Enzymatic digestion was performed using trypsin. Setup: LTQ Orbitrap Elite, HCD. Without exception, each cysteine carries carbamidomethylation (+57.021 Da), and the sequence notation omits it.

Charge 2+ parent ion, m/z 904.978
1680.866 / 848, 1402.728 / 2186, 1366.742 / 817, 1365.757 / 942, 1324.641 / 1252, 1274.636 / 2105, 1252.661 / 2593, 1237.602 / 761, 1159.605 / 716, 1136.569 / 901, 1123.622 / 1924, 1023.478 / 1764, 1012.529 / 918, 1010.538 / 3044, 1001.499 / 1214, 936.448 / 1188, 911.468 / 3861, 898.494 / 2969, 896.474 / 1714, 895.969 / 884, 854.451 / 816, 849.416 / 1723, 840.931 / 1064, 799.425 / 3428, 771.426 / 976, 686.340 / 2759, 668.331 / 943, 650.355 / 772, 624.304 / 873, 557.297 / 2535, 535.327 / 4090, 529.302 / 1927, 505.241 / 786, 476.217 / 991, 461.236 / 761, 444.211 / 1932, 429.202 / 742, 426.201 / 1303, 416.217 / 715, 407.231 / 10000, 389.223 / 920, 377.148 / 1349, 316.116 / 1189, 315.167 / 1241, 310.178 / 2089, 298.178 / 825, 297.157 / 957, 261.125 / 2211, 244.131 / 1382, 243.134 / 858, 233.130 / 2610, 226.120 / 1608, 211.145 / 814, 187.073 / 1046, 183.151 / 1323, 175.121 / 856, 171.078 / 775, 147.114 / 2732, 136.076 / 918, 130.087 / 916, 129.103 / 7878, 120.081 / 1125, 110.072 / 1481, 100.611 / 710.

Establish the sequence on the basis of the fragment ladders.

With m/z 904.978 and charge 2+, the precursor has a neutral mass of 1807.941 Da.

y series from the C-terminal end, starting value H2O + H+ (19.018):
y1 147.114: +128.096 = K
y2 310.178: +163.064 = Y
y3 407.231: +97.053 = P
y4 535.327: +128.096 = K
y5 650.355: +115.028 = D
y7 854.451: +204.096 = a gap that fits F + G (order open)
y8 911.468: +57.017 = G
y9 1010.538: +99.070 = V
y10 1123.622: +113.084 = L/I
y11 1252.661: +129.039 = E
y12 1365.757: +113.096 = L/I
y(n) 1680.866: +315.109 = a gap that fits E + W (order open)
Remaining mass between the last y ion and MH+: 128.08 = K

b series, read from the N-terminus, starting from a proton (1.007):
b(n) 315.167: +314.160 = a gap that fits K + W (order open)
b(n) 444.211: +129.044 = E
b(n) 557.297: +113.086 = L/I
b(n) 686.340: +129.043 = E
b(n) 799.425: +113.085 = L/I
b(n) 898.494: +99.069 = V
b(n) 1012.529: +114.035 = perhaps N, or G + G
b(n) 1159.605: +147.076 = F
b(n) 1274.636: +115.031 = D
b(n) 1402.728: +128.092 = K
Mass difference, last b ion to MH+ minus H2O: 388.21 = a gap of unknown composition

Given the precursor mass, the b ion at 315.167 and the y ion at 1680.866 break bonds that are 186.08 apart: a gap that fits W, or A + D, or E + G (order open)
Given the precursor mass, the b ion at 1012.529 and the y ion at 854.451 break bonds that are 57.02 apart: G

Combined: K{186.08}ELELVGGFDKPYK. These steps give only the mass of each gap. L stands for leucine or isoleucine, which have the same mass.

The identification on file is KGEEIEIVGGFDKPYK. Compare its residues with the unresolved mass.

GE accounts for the 186.08 gap (calc. 186.064).
The whole peptide comes to 1807.936 Da, against 1807.941 measured.

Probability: 99%
Fragment annotation: 120.081 (immonium F); 129.103 (y1-H2O); 130.087 (y1-NH3); 136.076 (immonium Y); 147.114 (y1); 187.073 (int GE); 233.130 (int PY-CO); 243.134 (int EI); 244.131 (int DK); 261.125 (int PY); 297.157 (b3-H2O); 310.178 (y2); 315.167 (b3); 316.116 (int GEE); 377.148 (int GGFD); 389.223 (y3-H2O); 407.231 (y3); 416.217 (a4); 426.201 (b4-H2O); 429.202 (int GEEI); 444.211 (b4); 529.302 (a5); 535.327 (y4); 557.297 (b5); 650.355 (y5); 668.331 (b6-H2O); 686.340 (b6); 771.426 (a7); 799.425 (b7); 840.931 (y15++); 854.451 (y7); 895.969 (precursor-H2O++); 896.474 (precursor-NH3++); 898.494 (b8); 911.468 (y8); 1010.538 (y9); 1012.529 (b10); 1123.622 (y10); 1159.605 (b11); 1252.661 (y11); 1274.636 (b12); 1365.757 (y12); 1402.728 (b13); 1680.866 (y15)
Probably co-isolated: STSPLSTLSSPQYANEK/2 at m/z 905.45, with 461.236 (y4); 624.304 (y5); 849.416 (y7); 936.448 (y8); 1023.478 (y9); 1136.569 (y10); 1324.641 (y12)